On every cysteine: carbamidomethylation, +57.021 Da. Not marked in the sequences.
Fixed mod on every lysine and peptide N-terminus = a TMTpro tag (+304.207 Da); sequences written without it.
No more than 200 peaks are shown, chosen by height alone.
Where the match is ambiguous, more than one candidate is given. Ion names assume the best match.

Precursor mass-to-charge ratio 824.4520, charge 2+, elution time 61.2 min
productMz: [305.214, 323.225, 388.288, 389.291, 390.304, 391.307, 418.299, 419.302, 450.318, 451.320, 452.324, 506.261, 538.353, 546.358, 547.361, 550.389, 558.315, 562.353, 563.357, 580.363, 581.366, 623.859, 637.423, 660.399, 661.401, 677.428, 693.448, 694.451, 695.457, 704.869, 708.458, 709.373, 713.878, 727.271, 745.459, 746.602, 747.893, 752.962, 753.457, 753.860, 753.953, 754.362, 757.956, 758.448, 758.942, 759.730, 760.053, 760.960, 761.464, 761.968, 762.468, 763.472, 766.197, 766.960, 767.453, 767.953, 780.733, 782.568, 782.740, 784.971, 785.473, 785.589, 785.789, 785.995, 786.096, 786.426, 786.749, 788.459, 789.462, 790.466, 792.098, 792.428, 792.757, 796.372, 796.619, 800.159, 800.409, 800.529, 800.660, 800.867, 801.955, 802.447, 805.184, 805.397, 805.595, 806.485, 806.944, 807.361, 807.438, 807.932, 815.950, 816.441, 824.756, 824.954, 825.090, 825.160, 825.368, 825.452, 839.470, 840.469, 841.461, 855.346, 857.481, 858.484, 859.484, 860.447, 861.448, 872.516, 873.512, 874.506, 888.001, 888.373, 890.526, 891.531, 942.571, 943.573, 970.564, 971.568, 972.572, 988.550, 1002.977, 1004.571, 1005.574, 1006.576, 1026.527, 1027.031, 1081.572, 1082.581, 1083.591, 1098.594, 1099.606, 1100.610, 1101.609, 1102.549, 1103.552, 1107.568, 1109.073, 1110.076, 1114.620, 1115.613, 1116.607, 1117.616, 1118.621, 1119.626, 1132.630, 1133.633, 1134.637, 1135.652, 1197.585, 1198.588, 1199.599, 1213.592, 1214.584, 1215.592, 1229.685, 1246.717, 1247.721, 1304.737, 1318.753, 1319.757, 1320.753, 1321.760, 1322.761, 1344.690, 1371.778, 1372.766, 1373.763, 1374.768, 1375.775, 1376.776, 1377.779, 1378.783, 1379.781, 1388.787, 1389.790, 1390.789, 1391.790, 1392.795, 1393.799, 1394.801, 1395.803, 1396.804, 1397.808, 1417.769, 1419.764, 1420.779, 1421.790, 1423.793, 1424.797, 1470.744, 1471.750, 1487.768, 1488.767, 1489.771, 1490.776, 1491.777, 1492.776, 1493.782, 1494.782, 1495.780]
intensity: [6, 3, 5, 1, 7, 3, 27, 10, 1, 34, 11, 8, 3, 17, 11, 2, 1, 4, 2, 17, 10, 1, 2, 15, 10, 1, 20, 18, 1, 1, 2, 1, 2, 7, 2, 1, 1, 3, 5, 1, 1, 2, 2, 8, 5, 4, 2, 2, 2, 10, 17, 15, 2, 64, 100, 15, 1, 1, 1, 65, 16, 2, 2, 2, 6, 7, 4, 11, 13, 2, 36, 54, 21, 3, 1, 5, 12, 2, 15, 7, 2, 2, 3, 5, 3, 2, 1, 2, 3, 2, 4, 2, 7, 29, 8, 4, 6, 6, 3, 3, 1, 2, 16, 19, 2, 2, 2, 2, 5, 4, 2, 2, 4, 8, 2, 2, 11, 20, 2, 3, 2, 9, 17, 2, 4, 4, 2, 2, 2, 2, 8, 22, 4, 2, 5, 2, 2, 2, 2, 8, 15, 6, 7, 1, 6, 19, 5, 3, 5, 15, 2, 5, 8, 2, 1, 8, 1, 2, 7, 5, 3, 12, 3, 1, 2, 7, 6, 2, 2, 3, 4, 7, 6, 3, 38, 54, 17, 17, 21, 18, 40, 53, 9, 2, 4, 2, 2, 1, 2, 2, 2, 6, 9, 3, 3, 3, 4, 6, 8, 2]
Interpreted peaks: [(451.320, "y1"), (580.363, "y2"), (693.448, "y3"), (860.447, "y4"), (1102.549, "y6"), (418.299, "b1"), (546.358, "b2"), (660.399, "b3"), (788.459, "b4"), (1197.585, "b7"), (562.353, "y2-H2O"), (762.468, "y4-H3PO4"), (890.526, "y5-H3PO4"), (1004.571, "y6-H3PO4"), (1132.630, "y7-H3PO4"), (857.481, "b5-H3PO4"), (970.564, "b6-H3PO4"), (1099.606, "b7-H3PO4"), (390.304, "a1"), (305.214, "intact tag"), (391.307, "a1 M+1"), (419.302, "b1 M+1"), (452.324, "y1 M+1"), (547.361, "b2 M+1"), (563.357, "y2-H2O M+1"), (581.366, "y2 M+1"), (661.401, "b3 M+1"), (694.451, "y3 M+1"), (695.457, "y3 M+2"), (763.472, "y4-H3PO4 M+1"), (861.448, "y4 M+1")]
Peptide: LQNQS(ph)IEK - 99%
Mods: phosphorylation on S5
Molecular formula: C56[13C]14H121N14[15N]4O24P
Calculated monoisotopic mass: 1646.8890 Da
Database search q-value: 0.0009
Protein's organism: Plasmodium falciparum
Neutral mass: 1646.889 Da

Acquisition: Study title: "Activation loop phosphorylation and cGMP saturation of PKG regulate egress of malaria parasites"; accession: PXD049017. The biological material was derived from Plasmodium falciparum 3D7. Protease used: trypsin. Spectra from Orbitrap Eclipse, fragmentation method CID.